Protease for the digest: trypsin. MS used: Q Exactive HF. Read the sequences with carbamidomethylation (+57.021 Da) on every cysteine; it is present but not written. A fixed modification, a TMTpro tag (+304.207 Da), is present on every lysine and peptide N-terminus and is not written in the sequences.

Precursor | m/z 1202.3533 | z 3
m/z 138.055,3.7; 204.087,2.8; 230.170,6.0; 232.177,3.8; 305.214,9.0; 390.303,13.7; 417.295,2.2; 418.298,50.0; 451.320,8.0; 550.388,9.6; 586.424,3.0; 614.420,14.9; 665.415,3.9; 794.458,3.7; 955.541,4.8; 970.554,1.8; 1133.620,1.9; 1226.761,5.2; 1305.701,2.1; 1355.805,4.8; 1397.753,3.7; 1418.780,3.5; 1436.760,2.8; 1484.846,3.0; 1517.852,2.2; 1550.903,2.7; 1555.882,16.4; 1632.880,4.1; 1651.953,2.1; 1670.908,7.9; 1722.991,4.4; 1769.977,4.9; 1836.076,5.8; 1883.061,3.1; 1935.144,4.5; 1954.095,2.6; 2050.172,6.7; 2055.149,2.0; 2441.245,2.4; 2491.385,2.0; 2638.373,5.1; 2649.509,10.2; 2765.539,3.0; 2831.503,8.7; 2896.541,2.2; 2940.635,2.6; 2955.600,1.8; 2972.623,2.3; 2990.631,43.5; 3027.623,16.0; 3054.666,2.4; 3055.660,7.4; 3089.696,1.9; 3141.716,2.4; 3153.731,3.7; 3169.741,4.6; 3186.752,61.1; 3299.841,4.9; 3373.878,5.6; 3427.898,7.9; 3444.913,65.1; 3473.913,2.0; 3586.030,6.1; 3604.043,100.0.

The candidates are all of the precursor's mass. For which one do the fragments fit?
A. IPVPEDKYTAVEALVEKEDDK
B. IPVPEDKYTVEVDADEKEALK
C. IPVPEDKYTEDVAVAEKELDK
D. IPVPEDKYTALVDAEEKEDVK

D
Matched b and y fragment ions: 11 for A, 9 for B, 9 for C and 25 for D.

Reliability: very strong
Peak identities: 451.320 -> y1 +K | 550.388 -> y2 +V | 665.415 -> y3 +D | 794.458 -> y4 +E | 1226.761 -> y5 +K | 1355.805 -> y6 +E | 1484.846 -> y7 +E | 1555.882 -> y8 +A | 1670.908 -> y9 +D | 1769.977 -> y10 +V | 1883.061 -> y11 +L | 1954.095 -> y12 +A | 2055.149 -> y13 +T | 2765.539 -> y16 +DKY | 418.298 -> b1 +I | 614.420 -> b3 +PV | 955.541 -> b6 +PED | 1550.903 -> b8 +KY | 1651.953 -> b9 +T | 1722.991 -> b10 +A | 1836.076 -> b11 +L | 1935.144 -> b12 +V | 2050.172 -> b13 +D | 2940.635 -> b18 | 3055.660 -> b19 +D | 3169.741 -> y20-H2O | 390.303 -> a1 | 586.424 -> a3 | 970.554 -> PVPEDK internal | 305.214 -> intact tag